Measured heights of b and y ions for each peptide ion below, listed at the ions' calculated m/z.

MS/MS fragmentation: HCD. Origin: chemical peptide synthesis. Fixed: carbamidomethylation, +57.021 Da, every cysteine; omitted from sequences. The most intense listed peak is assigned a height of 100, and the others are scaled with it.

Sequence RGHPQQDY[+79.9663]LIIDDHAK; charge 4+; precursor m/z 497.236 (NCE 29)
<pre>
147.113 6 [y1]
218.150 2 [y2]
288.654 1 [b5(2+)]
349.677 11 [y6(2+)]
351.189 16 [b3]
352.683 2 [b6(2+)]
355.209 6 [y3]
406.219 1 [y7(2+)]
410.196 24 [b7(2+)]
470.236 7 [y4]
531.711 100 [b8(2+)]
576.300 3 [b5]
585.263 33 [y5]
588.253 33 [b9(2+)]
644.795 3 [b10(2+)]
698.347 35 [y6]
704.359 2 [b6]
811.431 6 [y7]
819.386 1 [b7]
1062.415 2 [b8]
1175.499 4 [b9]
</pre>

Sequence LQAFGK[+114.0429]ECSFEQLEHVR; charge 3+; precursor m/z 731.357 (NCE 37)
<pre>
175.119 50 [y1]
242.150 100 [b2]
274.187 20 [y2]
313.187 31 [b3]
411.246 49 [y3]
540.289 58 [y4]
653.373 50 [y5]
717.328 8 [y11(2+)]
781.432 55 [y6]
838.396 15 [y12(2+)]
866.907 13 [y13(2+)]
910.474 54 [y7]
940.441 9 [y14(2+)]
1057.542 32 [y8]
1144.575 47 [y9]
1304.605 45 [y10]
1433.648 42 [y11]
</pre>

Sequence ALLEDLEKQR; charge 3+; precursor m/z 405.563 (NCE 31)
<pre>
175.119 19 [y1]
185.128 17 [b2]
216.140 8 [y3(2+)]
303.178 16 [y2]
337.203 21 [y5(2+)]
394.717 25 [y6(2+)]
431.272 48 [y3]
459.238 37 [y7(2+)]
515.780 66 [y8(2+)]
542.282 5 [b5]
560.315 58 [y4]
572.322 10 [y9(2+)]
673.399 42 [y5]
788.426 100 [y6]
917.469 62 [y7]
</pre>

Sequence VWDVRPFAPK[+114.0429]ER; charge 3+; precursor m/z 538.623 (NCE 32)
<pre>
175.119 5 [y1]
286.155 6 [b2]
304.162 1 [y2]
322.180 4 [y4(2+)]
401.182 2 [b3]
479.759 3 [y7(2+)]
500.250 3 [b4]
546.299 1 [y3]
557.809 4 [y8(2+)]
607.344 74 [y9(2+)]
643.352 9 [y4]
656.352 4 [b5]
664.857 100 [y10(2+)]
714.389 2 [y5]
757.897 67 [y11(2+)]
861.458 5 [y6]
958.510 12 [y7]
971.510 2 [b8]
</pre>